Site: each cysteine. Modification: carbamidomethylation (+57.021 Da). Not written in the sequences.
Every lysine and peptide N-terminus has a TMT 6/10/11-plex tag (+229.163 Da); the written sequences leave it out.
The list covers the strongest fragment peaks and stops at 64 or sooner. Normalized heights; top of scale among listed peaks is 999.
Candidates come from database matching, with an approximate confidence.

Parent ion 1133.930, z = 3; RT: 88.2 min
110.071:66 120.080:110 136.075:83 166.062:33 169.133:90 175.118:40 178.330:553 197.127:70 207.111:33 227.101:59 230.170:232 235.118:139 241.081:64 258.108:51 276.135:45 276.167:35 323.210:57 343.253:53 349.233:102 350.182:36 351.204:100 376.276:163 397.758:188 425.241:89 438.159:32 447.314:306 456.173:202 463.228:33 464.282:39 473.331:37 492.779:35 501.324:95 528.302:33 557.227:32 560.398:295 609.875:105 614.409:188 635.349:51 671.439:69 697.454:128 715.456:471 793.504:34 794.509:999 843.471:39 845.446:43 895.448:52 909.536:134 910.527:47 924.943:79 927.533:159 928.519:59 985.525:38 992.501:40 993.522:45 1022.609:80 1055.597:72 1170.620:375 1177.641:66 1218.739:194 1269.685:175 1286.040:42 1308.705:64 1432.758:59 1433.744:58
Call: LGTITPDGADVYSFQEEEPVLDPHLAK
Certainty: 0.99
Molecular formula: C148[13C]8H241N33[15N]2O49 | Theoretical neutral mass: 3398.7651 Da | Intensity explained: 73% | Organism: Homo sapiens | Residues whose order the peaks leave open: G2-T3, P6-D7, G8-A9, S13-E18, P19-L21
Matched peaks: H immonium (110.071); F immonium (120.080); Y immonium (136.075); internal-PV-CO (169.133); internal-PV (197.127); internal-EP (227.101); cleaved tag (230.170); internal-PH (235.118); internal-QE (258.108); internal-FQ (276.135); b_1 (343.253); y_4 2+ (349.233); y_1 (376.276); y_5 2+ (397.758); internal-PVLD (425.241); y_2 (447.314); internal-PDGAD (456.173); internal-LDPH (463.228); a_3 (473.331); b_3 (501.324); y_3 (560.398); y_9 2+ (609.875); b_4 (614.409); y_4 (697.454); b_5 (715.456); y_5 (794.509); y_6 (909.536); b_7 (927.533); b_9 (1055.597); b_10 (1170.620); y_9 (1218.739); b_11 (1269.685); b_12 (1432.758)

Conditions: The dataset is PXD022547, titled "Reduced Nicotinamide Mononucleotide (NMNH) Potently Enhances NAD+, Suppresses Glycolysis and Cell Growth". Sample: Homo sapiens. Sample details: material: cultured cells. The proteins underwent trypsin digestion. Instrument: Orbitrap Fusion Lumos (fragmentation by HCD).